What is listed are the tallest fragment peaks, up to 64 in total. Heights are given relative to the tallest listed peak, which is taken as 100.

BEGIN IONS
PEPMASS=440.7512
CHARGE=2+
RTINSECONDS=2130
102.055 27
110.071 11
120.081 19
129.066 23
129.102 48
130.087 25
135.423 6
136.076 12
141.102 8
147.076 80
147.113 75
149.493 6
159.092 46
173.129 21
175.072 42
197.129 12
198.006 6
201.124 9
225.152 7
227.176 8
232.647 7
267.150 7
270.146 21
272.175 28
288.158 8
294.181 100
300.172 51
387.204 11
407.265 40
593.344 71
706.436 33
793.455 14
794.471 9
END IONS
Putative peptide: SSLWIFK [secure]
Modifications: none
Theoretical neutral mass: 879.4854 Da
Error: +2.7 ppm
Intensity explained: 83%
Measured neutral mass: 879.488 Da
Peptide ends: one end was not made by the enzyme
Order taken from the database: none
Interpreted peaks:
  120.081 F immonium
  129.102 y1-H2O
  130.087 y1-NH3
  147.076 a2
  147.113 y1
  159.092 W immonium
  173.129 internal-SL-CO
  175.072 b2
  201.124 internal-SL
  270.146 b3-H2O
  272.175 internal-LW-CO
  288.158 b3
  294.181 y2
  300.172 internal-LW
  387.204 internal-SLW
  407.265 y3
  593.344 y4
  706.436 y5
  793.455 y6

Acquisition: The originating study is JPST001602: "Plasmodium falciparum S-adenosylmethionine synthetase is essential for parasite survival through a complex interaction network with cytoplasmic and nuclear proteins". Cleaved with trypsin. Acquired with HCD fragmentation.